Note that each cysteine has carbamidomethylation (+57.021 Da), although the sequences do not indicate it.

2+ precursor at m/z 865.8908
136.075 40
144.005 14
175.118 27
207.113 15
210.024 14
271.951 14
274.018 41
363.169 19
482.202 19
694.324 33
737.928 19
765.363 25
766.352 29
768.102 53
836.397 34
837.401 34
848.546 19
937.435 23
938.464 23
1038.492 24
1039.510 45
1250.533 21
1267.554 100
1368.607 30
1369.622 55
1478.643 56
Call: YAQTN[Deamidated]NTTAANNQYR (less likely, 20%) / YAQTNN[Deamidated]TTAANNQYR (less likely, 15%)
The peaks do not settle the modification site.
Precursor neutral mass: 1729.767 Da
Annotated peaks for the leading candidate:
m/z 136.08: Y immonium
m/z 175.12: y1
m/z 207.11: a2
m/z 694.32: y5
m/z 765.36: y6
m/z 836.40: y7
m/z 837.40: y7 iso1
m/z 1038.49: y9
m/z 1250.53: y11-NH3
m/z 1267.55: y11
m/z 1368.61: y12
m/z 1478.64: y13-H2O

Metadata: Biological source: Flavobacterium johnsoniae. The sample: strain: CJ1827 (streptomycin-resistant derivative of ATCC 17061); material: cell lysate; medium: Casitone Yeast Extract (CYE); extract: anti-GFP co-immunoprecipitation after DSSO cross-linking. Enzyme used for proteolysis: trypsin. Source instrument: Q Exactive Plus. Processing: isotope clusters collapsed and converted to charge 1; other peaks left as measured.